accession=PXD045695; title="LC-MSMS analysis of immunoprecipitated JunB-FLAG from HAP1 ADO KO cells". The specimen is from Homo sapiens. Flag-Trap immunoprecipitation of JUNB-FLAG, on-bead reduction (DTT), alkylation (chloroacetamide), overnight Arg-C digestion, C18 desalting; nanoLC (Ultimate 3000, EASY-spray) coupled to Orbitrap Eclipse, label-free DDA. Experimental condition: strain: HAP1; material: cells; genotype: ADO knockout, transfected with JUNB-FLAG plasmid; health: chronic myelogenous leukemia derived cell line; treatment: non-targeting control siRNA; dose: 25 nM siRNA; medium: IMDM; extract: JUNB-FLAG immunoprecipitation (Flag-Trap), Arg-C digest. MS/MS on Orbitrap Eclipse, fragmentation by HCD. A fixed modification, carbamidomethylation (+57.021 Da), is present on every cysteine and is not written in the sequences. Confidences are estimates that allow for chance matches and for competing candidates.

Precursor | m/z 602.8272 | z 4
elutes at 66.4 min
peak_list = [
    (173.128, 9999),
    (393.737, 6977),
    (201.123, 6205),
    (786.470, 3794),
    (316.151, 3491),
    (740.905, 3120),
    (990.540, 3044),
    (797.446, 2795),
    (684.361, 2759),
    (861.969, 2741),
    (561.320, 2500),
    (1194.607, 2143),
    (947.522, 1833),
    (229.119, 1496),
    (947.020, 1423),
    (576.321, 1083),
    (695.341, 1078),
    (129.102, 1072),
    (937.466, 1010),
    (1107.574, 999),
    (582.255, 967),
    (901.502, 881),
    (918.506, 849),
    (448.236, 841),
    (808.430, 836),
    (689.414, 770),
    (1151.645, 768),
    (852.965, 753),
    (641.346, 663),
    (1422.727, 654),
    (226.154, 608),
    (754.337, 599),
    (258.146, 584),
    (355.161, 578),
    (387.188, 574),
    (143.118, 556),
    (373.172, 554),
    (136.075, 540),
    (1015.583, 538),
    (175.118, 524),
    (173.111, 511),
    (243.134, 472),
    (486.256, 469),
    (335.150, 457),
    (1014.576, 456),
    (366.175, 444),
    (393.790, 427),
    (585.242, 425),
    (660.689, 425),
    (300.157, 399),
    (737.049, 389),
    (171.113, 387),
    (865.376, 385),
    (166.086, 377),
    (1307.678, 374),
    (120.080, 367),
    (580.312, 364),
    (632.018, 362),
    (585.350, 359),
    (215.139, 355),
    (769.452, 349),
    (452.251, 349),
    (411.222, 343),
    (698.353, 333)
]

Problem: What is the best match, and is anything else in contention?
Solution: SLDLSGLELLSEHLDPKLLCR, 0.99

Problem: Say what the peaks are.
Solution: 143.12 internal GL-CO, 171.11 internal GL, 173.13 a2, 175.12 y1, 201.12 b2, 215.14 internal LE-CO, 226.15 internal PK, 229.12 internal LD, 243.13 internal LE, 258.15 internal LSG, 300.16 internal GLE, 316.15 b3, 335.15 y2, 366.18 internal HLD, 373.17 internal DLSG, 387.19 internal SGLE, 393.74 y6(2+), 411.22 b4-H2O, 448.24 y3, 561.32 y4, 576.32 y9(2+), 660.69 y17(3+), 684.36 y11(2+), 689.41 y5, 740.91 y12(2+), 769.45 y6-NH3, 786.47 y6, 797.45 y13(2+), 852.97 y14-H2O(2+), 861.97 y14(2+), 901.50 y7, 918.51 y15(2+), 947.02 y16(2+), 947.52 y16(2+) 13C, 990.54 y17(2+), 1014.58 y8, 1015.58 y8 13C, 1151.65 y9

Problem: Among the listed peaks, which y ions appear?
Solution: y1, y2, y3, y4, y5, y6, y7, y8, y9, y11, y12, y13, y14, y15, y16 and y17.